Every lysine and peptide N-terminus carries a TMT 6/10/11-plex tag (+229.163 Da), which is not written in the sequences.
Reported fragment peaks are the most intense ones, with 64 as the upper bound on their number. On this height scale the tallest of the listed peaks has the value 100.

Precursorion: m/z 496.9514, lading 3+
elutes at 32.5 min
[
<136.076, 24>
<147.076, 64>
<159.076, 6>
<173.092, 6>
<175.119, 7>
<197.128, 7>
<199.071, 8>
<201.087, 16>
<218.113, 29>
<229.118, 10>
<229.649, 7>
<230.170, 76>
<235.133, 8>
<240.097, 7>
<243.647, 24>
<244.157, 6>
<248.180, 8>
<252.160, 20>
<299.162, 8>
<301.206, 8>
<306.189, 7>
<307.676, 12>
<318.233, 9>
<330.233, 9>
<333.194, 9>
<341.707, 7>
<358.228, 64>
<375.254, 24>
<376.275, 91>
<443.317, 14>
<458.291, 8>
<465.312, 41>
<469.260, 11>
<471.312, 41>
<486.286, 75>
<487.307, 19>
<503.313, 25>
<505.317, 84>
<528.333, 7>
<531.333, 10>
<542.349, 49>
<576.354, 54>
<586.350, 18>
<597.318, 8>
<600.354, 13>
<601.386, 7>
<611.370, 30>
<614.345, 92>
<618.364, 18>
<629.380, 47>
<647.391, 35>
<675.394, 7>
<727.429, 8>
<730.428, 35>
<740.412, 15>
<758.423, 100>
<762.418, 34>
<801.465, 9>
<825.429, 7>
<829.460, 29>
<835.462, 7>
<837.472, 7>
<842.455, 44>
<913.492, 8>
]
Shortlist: {"QQQLDAAEK": "99%"}
PTMs: only the fixed ones; Formula: C58[13C]8H111N15[15N]2O21; Precursor mass error: -1.7 ppm; Matched intensity: 52%; Source protein: GH02734p (CG32039-RA, B9EQT3); Residues: 58-66; Observed mass: 1487.832 Da; Residues the ladder does not order: none
Interpreted peaks: {"376.275": "y1", "505.317": "y2", "576.354": "y3", "647.391": "y4", "762.418": "y5", "358.228": "b1", "486.286": "b2", "614.345": "b3", "727.429": "b4", "842.455": "b5", "913.492": "b6", "487.307": "y2-H2O", "244.157": "y2-H2O++", "629.380": "y4-H2O", "469.260": "b2-NH3", "597.318": "b3-NH3", "825.429": "b5-NH3", "330.233": "a1", "458.291": "a2", "586.350": "a3", "173.092": "internal AE-CO", "201.087": "internal AE", "229.118": "internal LD", "230.170": "tag ion"}

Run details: The biological material was derived from Drosophila melanogaster. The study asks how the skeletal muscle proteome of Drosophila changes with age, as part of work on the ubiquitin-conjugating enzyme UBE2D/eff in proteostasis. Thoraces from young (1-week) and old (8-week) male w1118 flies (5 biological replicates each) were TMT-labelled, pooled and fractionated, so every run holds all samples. Sample conditions: run type: fraction series; strain: w1118; material: thorax (skeletal muscle), male; mixed conditions: age 1 week and 8 weeks; fraction: 4. Digestion enzyme: trypsin. Acquired on Orbitrap Fusion with HCD.